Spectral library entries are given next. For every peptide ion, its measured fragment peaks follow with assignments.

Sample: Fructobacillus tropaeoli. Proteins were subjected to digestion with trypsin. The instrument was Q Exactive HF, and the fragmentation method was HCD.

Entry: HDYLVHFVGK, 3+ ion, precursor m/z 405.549
110.07;1000 Imm-H / 136.08;514 Imm-Y / 84.08;383 Imm-K-17 / 86.10;333 Imm-L/I / 72.08;307 Imm-V /
207.11;229 / 129.10;190 y1-18 / 120.08;185 Imm-F / 204.13;163 y2 / 574.37;154 /
416.16;114 b3 / 235.11;111 / 253.09;108 b2 / 130.09;108 y1-17 / 628.31;91 b5 /
645.41;90 / 461.29;87 / 529.24;85 b4 / 147.11;82 y1 / 573.37;69 /
450.27;68 y4 / 460.29;68 / 251.10;67 int(DY-28) / 285.13;66 int(HF) / 186.12;60 y2-18 /
175.12;60 / 383.19;53 b6^2+ / 398.14;52 b3-18 / 303.20;52 y3 / 587.33;39 y5 /
219.15;39 int(FV-28) / 359.24;38 / 279.10;37 int(DY) / 303.73;36 / 159.08;34 /
384.20;33 int(VHF) / 257.14;32 int(HF-28) / 366.19;31 / 55.06;27 / 83.06;25 /
644.41;25 / 70.07;24 / 501.25;22 a4 / 600.32;22 a5 / 215.14;22 /
157.13;21 / 246.16;20 / 229.13;20 / 93.05;19 / 237.13;18 int(VH) /
181.11;17 / 187.11;17 y2-17 / 294.17;17 y5^2+ / 141.10;16 / 247.14;16 int(FV) /
91.05;16 / 85.07;15 / 119.05;15 / 249.16;15 / 88.04;15 Imm-D /
392.18;15 int(DYL) / 74.06;14 y1^2+ / 138.07;13 / 101.11;13 Imm-K
Estimated confidence: 0.99